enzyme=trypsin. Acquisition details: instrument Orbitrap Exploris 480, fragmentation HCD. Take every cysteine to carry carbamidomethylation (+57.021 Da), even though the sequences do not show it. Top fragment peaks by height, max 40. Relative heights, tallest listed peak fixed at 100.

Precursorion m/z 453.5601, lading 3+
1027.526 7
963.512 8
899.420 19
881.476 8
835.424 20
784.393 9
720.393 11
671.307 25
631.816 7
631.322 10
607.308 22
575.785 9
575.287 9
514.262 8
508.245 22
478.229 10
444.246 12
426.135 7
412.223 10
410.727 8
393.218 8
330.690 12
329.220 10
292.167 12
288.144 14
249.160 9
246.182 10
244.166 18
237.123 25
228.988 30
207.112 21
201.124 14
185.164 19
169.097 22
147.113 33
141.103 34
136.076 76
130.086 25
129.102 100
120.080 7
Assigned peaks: 147.113 [y1], 246.182 [y2], 393.218 [y3], 508.245 [y4], 671.307 [y5], 784.393 [y6], 899.420 [y7], 1027.526 [y8], 514.262 [y8(2+)], 169.097 [b2], 575.287 [b5], 288.144 [b5(2+)], 129.102 [y1-H2O], 130.086 [y1-NH3], 329.220 [y3-CH4SO], 444.246 [y4-CH4SO], 607.308 [y5-CH4SO], 720.393 [y6-CH4SO], 835.424 [y7-CH4SO], 963.512 [y8-CH4SO], 141.103 [a2], 292.167 [internal YK], 426.135 [internal YDM[Oxidation]], 478.229 [internal AYKD], 136.076 [immonium Y]
Proposed sequence: PAYKDLYDM[Oxidation]VK (99%)
PTMs: oxidation on M9
Mass error: -0.2 ppm
Backbone bonds with an ion: 9 of 10
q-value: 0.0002